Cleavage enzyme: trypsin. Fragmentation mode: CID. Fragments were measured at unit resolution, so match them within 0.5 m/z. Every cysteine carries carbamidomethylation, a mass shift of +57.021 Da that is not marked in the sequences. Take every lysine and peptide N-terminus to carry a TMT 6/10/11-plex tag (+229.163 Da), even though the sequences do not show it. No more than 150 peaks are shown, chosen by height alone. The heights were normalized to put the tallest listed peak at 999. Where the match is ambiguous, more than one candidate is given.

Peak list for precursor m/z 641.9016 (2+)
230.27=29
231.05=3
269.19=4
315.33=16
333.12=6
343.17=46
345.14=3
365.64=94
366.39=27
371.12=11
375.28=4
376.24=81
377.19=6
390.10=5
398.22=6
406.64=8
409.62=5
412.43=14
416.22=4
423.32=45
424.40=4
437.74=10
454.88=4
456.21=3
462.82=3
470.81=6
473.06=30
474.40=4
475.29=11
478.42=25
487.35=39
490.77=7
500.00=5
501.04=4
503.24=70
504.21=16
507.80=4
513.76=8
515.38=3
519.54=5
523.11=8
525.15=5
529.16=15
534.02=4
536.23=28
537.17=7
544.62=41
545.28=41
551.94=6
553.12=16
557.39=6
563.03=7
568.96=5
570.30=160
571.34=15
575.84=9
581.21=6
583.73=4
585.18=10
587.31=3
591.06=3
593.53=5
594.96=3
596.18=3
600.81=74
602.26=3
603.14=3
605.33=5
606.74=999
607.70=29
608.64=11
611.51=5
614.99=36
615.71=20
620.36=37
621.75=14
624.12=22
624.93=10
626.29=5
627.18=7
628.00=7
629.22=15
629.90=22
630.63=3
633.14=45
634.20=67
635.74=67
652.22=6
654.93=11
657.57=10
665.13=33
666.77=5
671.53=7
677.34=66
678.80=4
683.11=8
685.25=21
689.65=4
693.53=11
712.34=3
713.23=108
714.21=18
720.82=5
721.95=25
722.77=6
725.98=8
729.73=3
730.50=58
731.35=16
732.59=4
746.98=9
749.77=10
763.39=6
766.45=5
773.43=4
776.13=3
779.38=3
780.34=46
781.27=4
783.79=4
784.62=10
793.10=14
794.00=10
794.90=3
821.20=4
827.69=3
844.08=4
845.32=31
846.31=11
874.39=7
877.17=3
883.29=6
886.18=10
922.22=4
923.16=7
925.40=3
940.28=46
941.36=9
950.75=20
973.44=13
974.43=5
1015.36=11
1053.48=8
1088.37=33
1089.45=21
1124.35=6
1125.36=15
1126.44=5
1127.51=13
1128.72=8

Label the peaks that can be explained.
y3 = 570.30 | b4 = 713.23 | y1 = 376.24 | b2 = 503.24 | b1 = 343.17 | y5 = 780.34 | y2 = 473.06 | b4 iso1 = 714.21 | b2 iso1 = 504.21 | y3 iso1 = 571.34 | y1 iso1 = 377.19 | y5 iso1 = 781.27

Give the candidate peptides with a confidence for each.
ICPIPPK
Certainty: 98%

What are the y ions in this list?
y1, y2, y3 and y5.

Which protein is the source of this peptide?
Cold shock domain-containing protein C2 (Csdc2, Q91YQ3), residues 118 to 124.